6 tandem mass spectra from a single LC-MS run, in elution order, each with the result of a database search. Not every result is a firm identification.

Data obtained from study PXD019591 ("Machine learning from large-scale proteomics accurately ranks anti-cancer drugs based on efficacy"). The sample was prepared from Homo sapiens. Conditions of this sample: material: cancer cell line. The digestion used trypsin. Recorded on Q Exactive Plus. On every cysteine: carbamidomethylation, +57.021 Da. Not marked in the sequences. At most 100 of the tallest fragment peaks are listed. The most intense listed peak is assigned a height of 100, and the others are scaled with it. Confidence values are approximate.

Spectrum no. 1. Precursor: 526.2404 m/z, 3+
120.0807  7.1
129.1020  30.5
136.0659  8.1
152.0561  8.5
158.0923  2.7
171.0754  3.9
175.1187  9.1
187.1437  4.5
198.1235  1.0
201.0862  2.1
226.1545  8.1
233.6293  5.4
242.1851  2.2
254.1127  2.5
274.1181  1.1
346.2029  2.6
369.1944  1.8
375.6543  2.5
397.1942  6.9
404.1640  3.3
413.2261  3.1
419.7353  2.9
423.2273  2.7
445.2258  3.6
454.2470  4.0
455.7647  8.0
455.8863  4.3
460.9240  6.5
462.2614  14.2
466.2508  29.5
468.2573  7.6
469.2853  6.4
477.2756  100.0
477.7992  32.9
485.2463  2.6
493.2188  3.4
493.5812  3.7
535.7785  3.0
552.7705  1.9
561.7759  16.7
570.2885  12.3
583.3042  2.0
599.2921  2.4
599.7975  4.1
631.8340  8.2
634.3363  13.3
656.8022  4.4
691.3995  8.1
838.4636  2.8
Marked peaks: 175.12 [y1 +R], 369.19 [y3 +GH], 466.25 [y4 +P], 233.63 [y4^2], 691.40 [y6 +PK], 346.20 [y6^2], 838.46 [y7 +F], 419.74 [y7^2], 242.19 [b2 +IK], 158.09 [y1-NH3], 454.25 [y8-H3PO4^2], 535.78 [y9-H3PO4^2], 493.58 [precursor-H3PO4^3], 120.08 [imm(F)]
First choice: IKS[+79.9663]YS[+79.9663]FPKPGHR (90%); alternatively IKSY[+79.9663]S[+79.9663]FPKPGHR (10%)
The peaks do not settle the modification site.

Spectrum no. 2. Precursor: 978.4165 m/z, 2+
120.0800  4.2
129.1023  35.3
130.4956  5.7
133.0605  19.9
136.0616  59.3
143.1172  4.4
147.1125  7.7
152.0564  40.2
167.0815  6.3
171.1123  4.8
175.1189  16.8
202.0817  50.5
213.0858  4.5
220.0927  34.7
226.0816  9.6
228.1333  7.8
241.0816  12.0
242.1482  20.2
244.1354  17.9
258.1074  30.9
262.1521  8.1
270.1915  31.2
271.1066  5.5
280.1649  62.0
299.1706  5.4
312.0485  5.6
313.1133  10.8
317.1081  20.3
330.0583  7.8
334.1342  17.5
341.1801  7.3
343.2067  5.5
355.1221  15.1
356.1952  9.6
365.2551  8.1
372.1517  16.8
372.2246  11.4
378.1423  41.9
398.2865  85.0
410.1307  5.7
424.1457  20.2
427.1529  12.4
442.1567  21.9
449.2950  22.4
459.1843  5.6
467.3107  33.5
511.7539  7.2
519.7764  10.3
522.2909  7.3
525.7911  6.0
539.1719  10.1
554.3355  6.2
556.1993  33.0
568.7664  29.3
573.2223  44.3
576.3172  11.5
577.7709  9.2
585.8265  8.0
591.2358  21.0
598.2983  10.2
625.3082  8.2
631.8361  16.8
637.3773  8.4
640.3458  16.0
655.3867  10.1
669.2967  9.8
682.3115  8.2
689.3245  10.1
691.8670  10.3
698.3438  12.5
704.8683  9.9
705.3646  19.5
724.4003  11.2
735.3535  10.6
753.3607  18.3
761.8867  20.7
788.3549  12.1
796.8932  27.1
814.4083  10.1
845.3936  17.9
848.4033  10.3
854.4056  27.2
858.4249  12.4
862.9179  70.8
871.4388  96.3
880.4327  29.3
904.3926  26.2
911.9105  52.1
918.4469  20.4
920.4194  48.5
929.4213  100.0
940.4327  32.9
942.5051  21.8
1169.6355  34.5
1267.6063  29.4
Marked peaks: 133.06 [y1 +N], 220.09 [y2 +S], 334.13 [y3 +N], 591.24 [y5 +QE], 270.19 [b2 +RL], 398.29 [b3 +K], 753.36 [b6 +S[+79.9663]ST], 202.08 [y2-H2O], 317.11 [y3-NH3], 573.22 [y5-H2O], 467.31 [b4-H3PO4], 554.34 [b5-H3PO4], 655.39 [b6-H3PO4], 735.35 [b6-H2O], 577.77 [b10-H3PO4^2], 1267.61 [b11-H3PO4], 698.34 [b12-H3PO4^2], 929.42 [precursor-H3PO4^2], 299.17 [int ANI], 372.15 [int QEN], 459.18 [int QENS], 120.08 [imm(F)]
First choice: RLKS[+79.9663]STS[+79.9663]FANIQENSN (70%); alternatively RLKSS[+79.9663]TS[+79.9663]FANIQENSN (20%); alternatively RLKSST[+79.9663]S[+79.9663]FANIQENSN (10%)
The peaks do not settle the modification site.

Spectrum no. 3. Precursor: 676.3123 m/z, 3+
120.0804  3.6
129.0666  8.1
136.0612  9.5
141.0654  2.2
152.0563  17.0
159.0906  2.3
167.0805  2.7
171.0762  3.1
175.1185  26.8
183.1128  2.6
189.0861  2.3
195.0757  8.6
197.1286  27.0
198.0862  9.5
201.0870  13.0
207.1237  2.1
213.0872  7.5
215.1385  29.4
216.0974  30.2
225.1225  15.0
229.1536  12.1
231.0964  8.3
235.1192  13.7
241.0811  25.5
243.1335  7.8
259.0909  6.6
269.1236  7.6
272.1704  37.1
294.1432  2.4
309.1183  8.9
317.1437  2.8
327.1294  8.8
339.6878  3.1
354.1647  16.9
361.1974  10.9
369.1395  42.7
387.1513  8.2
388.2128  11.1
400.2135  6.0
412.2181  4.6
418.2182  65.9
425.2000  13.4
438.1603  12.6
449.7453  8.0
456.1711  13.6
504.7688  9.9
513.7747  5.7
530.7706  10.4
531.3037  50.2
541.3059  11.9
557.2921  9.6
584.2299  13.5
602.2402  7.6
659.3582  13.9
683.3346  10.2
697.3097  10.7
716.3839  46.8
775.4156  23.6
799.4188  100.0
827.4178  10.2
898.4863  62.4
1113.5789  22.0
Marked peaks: 175.12 [y1 +R], 361.20 [y2 +W], 418.22 [y3 +G], 531.30 [y4 +I], 659.36 [y5 +Q], 716.38 [y6 +G], 259.09 [b2 +EE], 387.15 [b3 +Q], 602.24 [b5 +SQ], 799.42 [y7-H3PO4], 400.21 [y7-H3PO4^2], 898.49 [y8-H3PO4], 449.75 [y8-H3PO4^2], 513.77 [y9-H3PO4^2], 1113.58 [y10-H3PO4], 557.29 [y10-H3PO4^2], 241.08 [b2-H2O], 369.14 [b3-H2O], 456.17 [b4-H2O], 584.23 [b5-H2O], 697.31 [b6-H2O], 231.10 [a2], 171.08 [int TS-H2O], 189.09 [int TS], 197.13 [int IT-H2O], 198.09 [int QS-H2O], 215.14 [int IT], 216.10 [int QS], 317.14 [int TSQ], 159.09 [imm(W)]
First choice: EEQSQITSQVT[+79.9663]GQIGWR (99%)

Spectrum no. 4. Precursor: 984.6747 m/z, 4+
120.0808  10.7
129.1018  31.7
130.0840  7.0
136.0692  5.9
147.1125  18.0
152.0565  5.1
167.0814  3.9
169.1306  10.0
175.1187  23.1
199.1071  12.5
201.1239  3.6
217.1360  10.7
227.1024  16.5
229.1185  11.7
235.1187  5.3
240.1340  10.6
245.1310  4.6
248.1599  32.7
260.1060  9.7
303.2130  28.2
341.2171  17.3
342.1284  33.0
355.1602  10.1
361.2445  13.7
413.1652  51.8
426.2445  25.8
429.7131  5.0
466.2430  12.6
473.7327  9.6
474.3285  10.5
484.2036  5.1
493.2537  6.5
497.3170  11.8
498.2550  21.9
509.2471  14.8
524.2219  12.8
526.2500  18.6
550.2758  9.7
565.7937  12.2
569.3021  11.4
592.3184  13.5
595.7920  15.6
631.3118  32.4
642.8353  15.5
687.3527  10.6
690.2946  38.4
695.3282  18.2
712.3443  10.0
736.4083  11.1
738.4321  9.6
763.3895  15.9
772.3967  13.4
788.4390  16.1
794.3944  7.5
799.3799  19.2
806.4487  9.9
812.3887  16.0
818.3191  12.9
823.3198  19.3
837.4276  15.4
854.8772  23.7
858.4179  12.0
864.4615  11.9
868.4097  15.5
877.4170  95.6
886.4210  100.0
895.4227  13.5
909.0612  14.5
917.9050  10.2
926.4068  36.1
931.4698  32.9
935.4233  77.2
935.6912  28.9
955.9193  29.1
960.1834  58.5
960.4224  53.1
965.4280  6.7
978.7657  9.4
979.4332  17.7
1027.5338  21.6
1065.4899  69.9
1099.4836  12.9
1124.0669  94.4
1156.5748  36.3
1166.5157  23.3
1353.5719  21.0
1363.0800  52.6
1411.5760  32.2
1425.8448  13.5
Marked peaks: 147.11 [y1 +K], 248.16 [y2 +T], 361.24 [y3 +L], 474.33 [y4 +L], 736.41 [y6 +MM], 864.46 [y7 +Q], 1027.53 [y8 +Y], 1156.57 [y9 +E], 642.84 [y10^2 +K], 1065.49 [y17^2], 1166.52 [y19^2 +SD], 201.12 [b2 +VT], 524.22 [b4 +RS[+79.9663]], 129.10 [y1-H2O], 130.08 [y1-NH3], 426.24 [b4-H3PO4], 690.29 [b6-H3PO4], 886.42 [b8-H3PO4], 854.88 [b15-H3PO4^2], 960.18 [precursor-H3PO4^4], 342.13 [int DPE], 355.16 [int PQE], 484.20 [int PQEE]
First choice: VTRS[+79.9663]PS[+79.9663]PVPQEEHSDPEMTEEEKEYQMMLLTK (80%); alternatively VT[+79.9663]RSPS[+79.9663]PVPQEEHSDPEMTEEEKEYQMMLLTK (10%)
The peaks do not settle the modification site.

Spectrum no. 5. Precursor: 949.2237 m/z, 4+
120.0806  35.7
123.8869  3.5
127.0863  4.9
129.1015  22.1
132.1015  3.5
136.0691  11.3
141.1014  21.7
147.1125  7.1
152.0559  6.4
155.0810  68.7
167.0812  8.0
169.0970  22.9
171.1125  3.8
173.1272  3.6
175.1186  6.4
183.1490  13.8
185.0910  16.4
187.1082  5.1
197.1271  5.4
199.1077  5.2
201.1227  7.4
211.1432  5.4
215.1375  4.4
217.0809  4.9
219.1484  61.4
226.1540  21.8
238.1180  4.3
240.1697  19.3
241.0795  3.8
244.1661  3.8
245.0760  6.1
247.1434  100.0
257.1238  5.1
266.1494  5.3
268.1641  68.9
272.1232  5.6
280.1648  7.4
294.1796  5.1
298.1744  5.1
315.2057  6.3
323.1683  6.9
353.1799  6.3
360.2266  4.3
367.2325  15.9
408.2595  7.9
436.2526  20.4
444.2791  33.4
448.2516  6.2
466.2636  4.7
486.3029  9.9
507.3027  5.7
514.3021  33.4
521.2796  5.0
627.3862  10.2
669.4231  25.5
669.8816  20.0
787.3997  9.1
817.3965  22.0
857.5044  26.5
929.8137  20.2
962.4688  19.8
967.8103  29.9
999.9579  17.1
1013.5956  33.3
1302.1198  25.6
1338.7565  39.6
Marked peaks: 147.11 [y1 +K], 444.28 [y4 +PLS], 669.42 [y6 +PK], 857.50 [y8 +ST], 1013.60 [y10 +GV], 507.30 [y10^2], 1338.76 [y13 +PLD], 669.88 [y13^2], 247.14 [b2 +VF], 360.23 [b3 +I], 514.30 [b5 +PG], 627.39 [b6 +L], 129.10 [y1-H2O], 219.15 [a2], 486.30 [a5], 127.09 [int PG-CO], 141.10 [int PA-CO], 155.08 [int PG], 167.08 [int PS-H2O], 169.10 [int PA], 171.11 [int GL], 173.13 [int LS-CO], 183.15 [int IP-CO], 185.09 [int PS], 187.11 [int VS], 197.13 [int LT-H2O], 199.11 [int TP], 201.12 [int LS], 211.14 [int IP], 215.14 [int LT], 226.15 [int PK], 266.15 [int PAP], 268.16 [int IPG], 272.12 [int DGV], 280.16 [int PLS-H2O], 298.17 [int PLS], 436.25 [int PGLPA], 120.08 [imm(F)]
First choice: VFIPGLPAPS[+79.9663]LTMS[+79.9663]NTMPRPSTPLDGVSTPKPLSK (10%); alternatively VFIPGLPAPS[+79.9663]LTMSNTMPRPST[+79.9663]PLDGVSTPKPLSK (10%); alternatively VFIPGLPAPSLTMS[+79.9663]NTMPRPST[+79.9663]PLDGVSTPKPLSK (10%); alternatively VFIPGLPAPS[+79.9663]LTMSNT[+79.9663]MPRPSTPLDGVSTPKPLSK (10%)
The peaks do not settle the modification site.

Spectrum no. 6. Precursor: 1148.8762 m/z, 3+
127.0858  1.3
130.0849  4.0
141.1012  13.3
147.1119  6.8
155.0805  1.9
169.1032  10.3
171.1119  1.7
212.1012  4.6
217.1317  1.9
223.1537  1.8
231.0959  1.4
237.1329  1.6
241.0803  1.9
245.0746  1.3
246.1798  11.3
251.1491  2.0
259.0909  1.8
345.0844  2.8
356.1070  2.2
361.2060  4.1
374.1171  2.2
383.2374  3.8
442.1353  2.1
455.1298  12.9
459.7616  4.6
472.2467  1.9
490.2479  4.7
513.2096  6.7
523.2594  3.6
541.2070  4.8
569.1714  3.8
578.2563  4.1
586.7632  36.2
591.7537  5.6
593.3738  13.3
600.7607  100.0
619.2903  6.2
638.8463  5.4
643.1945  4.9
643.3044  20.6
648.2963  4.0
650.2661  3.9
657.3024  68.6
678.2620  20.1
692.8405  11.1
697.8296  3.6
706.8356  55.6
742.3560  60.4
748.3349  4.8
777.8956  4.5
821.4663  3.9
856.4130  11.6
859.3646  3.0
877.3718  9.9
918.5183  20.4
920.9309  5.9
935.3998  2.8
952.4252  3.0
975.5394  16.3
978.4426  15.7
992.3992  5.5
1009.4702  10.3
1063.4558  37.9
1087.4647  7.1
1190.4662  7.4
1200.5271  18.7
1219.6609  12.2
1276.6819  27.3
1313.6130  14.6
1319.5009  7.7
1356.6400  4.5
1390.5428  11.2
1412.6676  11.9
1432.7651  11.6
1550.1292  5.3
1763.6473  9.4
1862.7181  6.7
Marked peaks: 147.11 [y1 +K], 246.18 [y2 +V], 383.24 [y3 +H], 593.37 [y5 +PL], 821.47 [y7 +PM], 918.52 [y8 +P], 459.76 [y8^2], 975.54 [y9 +G], 1219.66 [y11 +PF], 1276.68 [y12 +G], 638.85 [y12^2], 1432.77 [y14 +GV], 1009.47 [y18^2], 513.21 [b5], 1087.46 [b11], 130.08 [y1-NH3], 952.43 [y17-NH3^2], 141.10 [a2], 455.13 [int PNY[+79.9663]], 569.17 [int NPNY[+79.9663]], 643.19 [int PNY[+79.9663]MG]
First choice: APPCSGSSITEIINPNY[+79.9663]MGVGPFGPPMPLHVK (90%)